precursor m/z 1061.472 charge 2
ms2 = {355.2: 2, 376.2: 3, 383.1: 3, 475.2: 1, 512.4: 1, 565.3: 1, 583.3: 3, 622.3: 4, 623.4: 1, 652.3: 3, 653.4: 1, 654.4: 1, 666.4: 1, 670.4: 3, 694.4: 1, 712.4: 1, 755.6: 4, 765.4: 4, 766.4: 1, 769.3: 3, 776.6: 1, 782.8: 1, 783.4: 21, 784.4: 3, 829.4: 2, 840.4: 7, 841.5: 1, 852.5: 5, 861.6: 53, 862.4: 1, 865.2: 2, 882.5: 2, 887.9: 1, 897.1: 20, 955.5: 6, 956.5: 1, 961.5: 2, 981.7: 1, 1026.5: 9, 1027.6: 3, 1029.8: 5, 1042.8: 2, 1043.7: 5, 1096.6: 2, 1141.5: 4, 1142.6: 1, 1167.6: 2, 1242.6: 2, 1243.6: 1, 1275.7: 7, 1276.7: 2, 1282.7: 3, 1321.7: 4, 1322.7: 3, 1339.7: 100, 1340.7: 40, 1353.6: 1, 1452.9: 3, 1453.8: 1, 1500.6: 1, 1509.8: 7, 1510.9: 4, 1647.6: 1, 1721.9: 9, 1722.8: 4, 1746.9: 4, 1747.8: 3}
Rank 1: EAEAPDGLPTDADAM[Oxidation]FVGGSR
Posterior probability: 99%
Next best: none in contention
Elemental formula: C88H136N24O35S | Calculated mass: 2120.9321 Da | Explained intensity: 83% | Bonds covered: 11 of 20 | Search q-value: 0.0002 | Protein match: Probable cobalt-precorrin-6B C(15)-methyltransferase (decarboxylating) (cbiT, A0A384L292) | Species: Haloferax volcanii | Observed mass: 2120.929 Da
Labelled peaks: {"376.2": "y4", "383.1": "b4-H2O", "622.3": "y6", "623.4": "y6 13C", "652.3": "b7-H2O", "653.4": "b7-H2O 13C", "755.6": "y15++", "765.4": "b8-H2O", "766.4": "b8-H2O 13C", "783.4": "b8", "784.4": "b8 13C", "840.4": "y8", "841.5": "y8 13C", "861.6": "y17++", "897.1": "y18++", "955.5": "y9", "956.5": "y9 13C", "1026.5": "y10", "1027.6": "y10 13C", "1141.5": "y11", "1142.6": "y11 13C", "1167.6": "b12", "1282.7": "b13", "1321.7": "y13-H2O", "1339.7": "y13", "1340.7": "y13 13C", "1452.9": "y14", "1453.8": "y14 13C", "1509.8": "y15", "1510.9": "y15 13C", "1721.9": "y17", "1722.8": "y17 13C", "1746.9": "b17", "1747.8": "b17 13C"}

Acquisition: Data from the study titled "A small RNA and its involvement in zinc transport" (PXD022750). Sample: Haloferax volcanii. The study characterises the small RNA s479 of the halophilic archaeon Haloferax volcanii by comparing a s479 deletion strain with the wild type. Triplicate cultures of each strain were split into cytosolic and membrane fractions, and each fraction was analysed by label-free GeLC-MS/MS to find proteins under s479 control. Recorded for this sample: strain: H66; genotype: wild type; material: cells; extract: cytosolic fraction; medium: Hv-Ca medium with uracil; time: exponential phase (OD650 0.6-0.74). Peptides were produced with trypsin as the protease. Which instrument and fragmentation? LTQ Orbitrap Velos and CID. Fragments were measured at unit resolution, so match them within 0.5 m/z.